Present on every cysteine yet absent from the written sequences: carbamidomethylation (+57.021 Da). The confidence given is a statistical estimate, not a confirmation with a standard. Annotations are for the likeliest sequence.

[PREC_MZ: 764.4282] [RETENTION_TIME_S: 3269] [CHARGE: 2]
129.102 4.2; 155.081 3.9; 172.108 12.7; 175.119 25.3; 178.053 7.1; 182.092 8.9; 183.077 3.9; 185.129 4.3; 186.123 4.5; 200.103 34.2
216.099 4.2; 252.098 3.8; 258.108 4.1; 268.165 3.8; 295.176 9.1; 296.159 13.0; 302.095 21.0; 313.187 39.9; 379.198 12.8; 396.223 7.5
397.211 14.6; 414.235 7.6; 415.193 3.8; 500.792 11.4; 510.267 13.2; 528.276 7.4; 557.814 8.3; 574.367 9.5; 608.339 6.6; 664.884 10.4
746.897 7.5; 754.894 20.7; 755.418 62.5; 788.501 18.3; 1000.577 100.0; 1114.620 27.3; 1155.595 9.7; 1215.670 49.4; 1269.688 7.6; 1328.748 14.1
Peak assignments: {"175.119": "y(1) +R", "574.367": "y(5)", "788.501": "y(7) +TI", "1000.577": "y(9) +PD", "500.792": "y(9)++", "1114.620": "y(10) +N", "557.814": "y(10)++", "1215.670": "y(11) +T", "608.339": "y(11)++", "1328.748": "y(12) +I", "664.884": "y(12)++", "200.103": "b(2) +QA", "313.187": "b(3) +I", "414.235": "b(4) +T", "528.276": "b(5) +N", "182.092": "b(2)-H2O", "183.077": "b(2)-NH3", "295.176": "b(3)-H2O", "296.159": "b(3)-NH3", "396.223": "b(4)-H2O", "397.211": "b(4)-NH3", "510.267": "b(5)-H2O", "172.108": "a(2)", "755.418": "prec-H2O++", "185.129": "int AI", "216.099": "int TN"}
Proposed peptide: QAITNPDTIASIKR
Posterior probability: 99%
Formula: C65H114N20O22; Theoretical neutral mass: 1526.8417 Da; Precursor mass error: +0.1 ppm; Bonds covered: 7 of 13; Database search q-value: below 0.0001; Protein: Chaperone protein DnaK (dnaK, A0A3Q8CM07); Residues: 56-69; Species: Liquorilactobacillus hordei; Observed mass: 1526.842 Da; Order not fixed by the main ion series: Q1-A2, P6-D7, T8-I9, A10-K13

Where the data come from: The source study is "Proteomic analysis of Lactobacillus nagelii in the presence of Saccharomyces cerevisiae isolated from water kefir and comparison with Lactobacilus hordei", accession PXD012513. Sample conditions: organism: Liquorilactobacillus hordei; strain: TMW 1.1822; material: whole culture cells; treatment: none (single culture); time: 10 hour; medium: water kefir medium. The digest was prepared with trypsin. Spectra were acquired by HCD fragmentation; the instrument was Q Exactive HF.